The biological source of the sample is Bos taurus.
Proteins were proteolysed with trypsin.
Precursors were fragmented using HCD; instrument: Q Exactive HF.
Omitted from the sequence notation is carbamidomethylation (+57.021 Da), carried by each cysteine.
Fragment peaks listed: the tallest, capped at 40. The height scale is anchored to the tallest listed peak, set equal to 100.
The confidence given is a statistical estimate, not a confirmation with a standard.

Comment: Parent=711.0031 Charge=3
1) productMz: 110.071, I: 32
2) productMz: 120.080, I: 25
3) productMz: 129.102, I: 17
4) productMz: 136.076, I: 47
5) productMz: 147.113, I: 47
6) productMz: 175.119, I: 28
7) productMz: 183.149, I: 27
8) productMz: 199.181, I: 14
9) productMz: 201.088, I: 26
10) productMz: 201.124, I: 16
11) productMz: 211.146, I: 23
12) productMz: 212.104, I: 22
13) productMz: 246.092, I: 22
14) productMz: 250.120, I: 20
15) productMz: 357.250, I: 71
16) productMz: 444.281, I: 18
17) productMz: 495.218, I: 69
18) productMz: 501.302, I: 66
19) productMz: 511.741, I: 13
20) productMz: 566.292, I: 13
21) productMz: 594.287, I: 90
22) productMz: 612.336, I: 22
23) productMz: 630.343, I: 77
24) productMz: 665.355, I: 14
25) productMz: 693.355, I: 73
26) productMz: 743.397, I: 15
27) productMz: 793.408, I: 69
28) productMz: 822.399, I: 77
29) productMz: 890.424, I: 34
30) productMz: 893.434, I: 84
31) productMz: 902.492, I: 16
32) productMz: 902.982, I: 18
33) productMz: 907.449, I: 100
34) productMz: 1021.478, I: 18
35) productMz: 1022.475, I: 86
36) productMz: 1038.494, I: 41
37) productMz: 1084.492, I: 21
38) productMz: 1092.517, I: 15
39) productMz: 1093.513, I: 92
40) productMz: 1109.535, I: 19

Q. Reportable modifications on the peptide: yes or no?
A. Nope.

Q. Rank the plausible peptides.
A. DELHVVEAEAMNYEGSPIK [near certain]

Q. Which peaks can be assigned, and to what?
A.
- imm H, 110.071
- y1-H2O, 129.102
- imm Y, 136.076
- y1, 147.113
- internal-PI-CO, 183.149
- internal-EA, 201.088
- internal-PI, 211.146
- internal-MN, 246.092
- y3, 357.250
- y4, 444.281
- b4, 495.218
- y5, 501.302
- b9 2+, 511.741
- a5, 566.292
- b5, 594.287
- y6-H2O, 612.336
- y6, 630.343
- b6, 693.355
- y7, 793.408
- b7, 822.399
- y8-NH3, 890.424
- b8, 893.434
- y8, 907.449
- b9, 1022.475
- y9, 1038.494
- b10, 1093.513
- y10, 1109.535

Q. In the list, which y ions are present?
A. y1, y3, y4, y5, y6, y7, y8, y9 and y10.

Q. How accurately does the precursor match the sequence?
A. The m/z should be 711.0053 in theory, so the error is -3.0 ppm.

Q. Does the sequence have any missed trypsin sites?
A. There are none.